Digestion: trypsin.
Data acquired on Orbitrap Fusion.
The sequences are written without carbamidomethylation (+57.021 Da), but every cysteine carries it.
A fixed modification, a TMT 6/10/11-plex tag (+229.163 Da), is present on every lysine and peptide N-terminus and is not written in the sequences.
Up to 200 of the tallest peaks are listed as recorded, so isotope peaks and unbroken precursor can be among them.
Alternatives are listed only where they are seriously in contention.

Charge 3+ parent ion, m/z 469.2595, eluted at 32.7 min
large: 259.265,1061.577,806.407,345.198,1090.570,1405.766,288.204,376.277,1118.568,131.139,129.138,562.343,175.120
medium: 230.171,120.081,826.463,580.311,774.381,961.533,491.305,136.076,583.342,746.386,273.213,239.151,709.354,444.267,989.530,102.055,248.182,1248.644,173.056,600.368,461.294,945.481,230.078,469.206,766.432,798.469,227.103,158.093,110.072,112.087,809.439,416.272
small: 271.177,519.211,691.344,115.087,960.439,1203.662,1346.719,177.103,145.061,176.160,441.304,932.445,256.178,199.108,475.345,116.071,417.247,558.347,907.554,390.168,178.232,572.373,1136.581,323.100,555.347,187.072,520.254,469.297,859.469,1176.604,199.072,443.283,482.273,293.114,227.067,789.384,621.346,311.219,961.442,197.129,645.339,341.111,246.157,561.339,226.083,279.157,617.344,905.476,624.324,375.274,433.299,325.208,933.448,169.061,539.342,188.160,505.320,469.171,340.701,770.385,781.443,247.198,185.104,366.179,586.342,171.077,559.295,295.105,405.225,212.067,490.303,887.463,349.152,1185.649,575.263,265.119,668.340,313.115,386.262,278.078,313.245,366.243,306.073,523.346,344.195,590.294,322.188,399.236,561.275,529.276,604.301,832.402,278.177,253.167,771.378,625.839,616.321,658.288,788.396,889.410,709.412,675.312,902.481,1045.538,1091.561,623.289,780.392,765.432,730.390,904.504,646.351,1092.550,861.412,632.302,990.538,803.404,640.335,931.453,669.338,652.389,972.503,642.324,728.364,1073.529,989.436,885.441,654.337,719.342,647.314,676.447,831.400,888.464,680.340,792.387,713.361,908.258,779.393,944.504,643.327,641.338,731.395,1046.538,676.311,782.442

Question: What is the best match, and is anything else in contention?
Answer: DVRPEYEIR (prob. 99%)

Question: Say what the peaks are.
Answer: 102.055 -> immonium E; 112.087 -> immonium R-NH3; 129.138 -> tag reporter; 131.139 -> tag reporter; 136.076 -> immonium Y; 158.093 -> y1-NH3; 175.120 -> y1; 199.108 -> PE-CO internal; 227.103 -> PE internal; 230.171 -> tag ion; 256.178 -> VR internal; 265.119 -> EY-CO internal; 271.177 -> y2-NH3; 288.204 -> y2; 293.114 -> EY internal; 340.701 -> b4-NH3^2+; 345.198 -> b1; 390.168 -> PEY internal; 399.236 -> y3-H2O; 405.225 -> b5-NH3^2+; 416.272 -> a2; 417.247 -> y3; 444.267 -> b2; 482.273 -> VRPE internal; 519.211 -> PEYE internal; 572.373 -> a3; 580.311 -> y4; 583.342 -> b3-NH3; 600.368 -> b3; 691.344 -> y5-H2O; 709.354 -> y5; 788.396 -> y6-H2O; 789.384 -> y6-NH3; 798.469 -> a5; 806.407 -> y6; 809.439 -> b5-NH3; 826.463 -> b5; 944.504 -> y7-H2O; 945.481 -> y7-NH3; 961.533 -> a6; 972.503 -> b6-NH3; 989.530 -> b6; 990.538 -> b6 iso1; 1061.577 -> y8; 1090.570 -> a7; 1118.568 -> b7; 1405.766 -> precursor

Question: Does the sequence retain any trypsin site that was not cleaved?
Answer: No.

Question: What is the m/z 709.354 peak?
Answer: m/z 709.354 represents y5, namely the last 5 residues (EYEIR), charge 1+.